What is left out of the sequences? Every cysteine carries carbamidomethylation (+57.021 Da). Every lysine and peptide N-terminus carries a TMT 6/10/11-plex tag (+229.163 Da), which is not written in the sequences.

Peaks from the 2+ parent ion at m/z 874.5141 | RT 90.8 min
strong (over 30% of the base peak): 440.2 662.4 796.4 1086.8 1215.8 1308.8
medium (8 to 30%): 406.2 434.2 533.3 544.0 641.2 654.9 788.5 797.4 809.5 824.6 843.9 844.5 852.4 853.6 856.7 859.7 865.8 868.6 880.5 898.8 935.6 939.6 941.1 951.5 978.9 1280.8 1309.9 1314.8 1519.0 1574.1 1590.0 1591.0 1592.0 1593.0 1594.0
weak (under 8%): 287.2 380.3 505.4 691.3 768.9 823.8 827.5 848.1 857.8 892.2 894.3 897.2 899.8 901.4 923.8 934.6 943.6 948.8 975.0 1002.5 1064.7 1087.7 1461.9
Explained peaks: 440.2: y4, 868.6: y6, 939.6: y7, 1086.8: y8, 544.0: y8(2+), 1215.8: y9, 1314.8: y10, 1461.9: y11, 287.2: b1, 434.2: b2, 533.3: b3, 662.4: b4, 809.5: b5, 880.5: b6, 951.5: b7, 1308.8: b8, 654.9: b8(2+), 1574.1: b11, 934.6: b7-17, 406.2: a2, 505.4: a3, 1280.8: a8, 865.8: parent-18(2+), 1087.7: y8 iso1, 1309.9: b8 iso1
Possible identities:
* GFVEFAAKPPAR: 0.99
Chemical formula: C77[13C]8H132N18[15N]2O19; Share of listed intensity explained: 56%; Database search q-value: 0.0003; Protein: Paraspeckle component 1 (PSPC1, Q8WXF1); Position in protein: 199-210; Species: Homo sapiens; Observed mass: 1747.014 Da

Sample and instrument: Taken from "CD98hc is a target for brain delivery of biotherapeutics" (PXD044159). Sample source (organism): Homo sapiens. Digestion enzyme: trypsin. Setup: Orbitrap Fusion, CID. Fragment tolerance: 0.5 m/z.